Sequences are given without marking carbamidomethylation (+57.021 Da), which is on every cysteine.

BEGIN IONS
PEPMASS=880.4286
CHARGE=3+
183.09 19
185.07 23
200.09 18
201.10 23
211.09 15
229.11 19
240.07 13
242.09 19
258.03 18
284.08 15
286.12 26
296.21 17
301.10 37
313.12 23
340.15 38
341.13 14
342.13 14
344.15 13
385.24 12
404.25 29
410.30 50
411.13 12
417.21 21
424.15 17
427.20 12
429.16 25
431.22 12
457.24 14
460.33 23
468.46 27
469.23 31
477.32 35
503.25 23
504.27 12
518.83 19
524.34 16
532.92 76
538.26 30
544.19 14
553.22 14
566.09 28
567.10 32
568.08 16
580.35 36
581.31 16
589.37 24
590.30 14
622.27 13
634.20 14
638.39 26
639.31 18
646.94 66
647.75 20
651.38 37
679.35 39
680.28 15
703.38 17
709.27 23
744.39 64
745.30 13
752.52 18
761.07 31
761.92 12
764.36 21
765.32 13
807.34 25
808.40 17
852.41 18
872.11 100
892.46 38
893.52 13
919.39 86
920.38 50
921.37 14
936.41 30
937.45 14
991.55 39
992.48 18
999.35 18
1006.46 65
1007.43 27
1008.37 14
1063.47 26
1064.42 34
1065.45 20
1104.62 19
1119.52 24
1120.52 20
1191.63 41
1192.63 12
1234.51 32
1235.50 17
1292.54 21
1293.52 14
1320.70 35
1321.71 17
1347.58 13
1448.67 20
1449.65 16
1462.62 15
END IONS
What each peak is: 286.12 y2 | 301.10 b2 | 340.15 b5++ | 404.25 b6++ | 417.21 y3 | 429.16 b3 | 532.92 b8++ | 538.26 a4 | 580.35 y4 | 581.31 y4 isotope | 589.37 b9++ | 646.94 b10++ | 679.35 b5 | 680.28 b5 isotope | 703.38 b11++ | 709.27 y5 | 761.07 b12++ | 807.34 b6 | 919.39 y7 | 920.38 y7 isotope | 936.41 b7 | 937.45 b7 isotope | 1006.46 y8 | 1007.43 y8 isotope | 1064.42 b8 | 1065.45 b8 isotope | 1119.52 y9 | 1120.52 y9 isotope | 1234.51 y10 | 1235.50 y10 isotope | 1292.54 b10 | 1293.52 b10 isotope | 1347.58 y11 | 1462.62 y12
Suggested sequence: YHQHLQEQLDLDLSPLEYMMK(+8.01)
Reliability: 99%
Mods: a heavy SILAC label on K21
Elemental formula: C111[13C]6H179N27[15N]2O36S2
Bond coverage: 16 of 20
Protein match: ATP-binding cassette sub-family F member 2 (ABCF2, Q9UG63)
Position in protein: 465-485
Organism: Homo sapiens

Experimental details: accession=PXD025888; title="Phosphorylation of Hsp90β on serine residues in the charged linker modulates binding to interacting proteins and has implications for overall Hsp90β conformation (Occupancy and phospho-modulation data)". Organism of origin: Homo sapiens. Note that the instrument was Orbitrap Fusion. Fragment masses are of low resolution, good to about 0.5 m/z.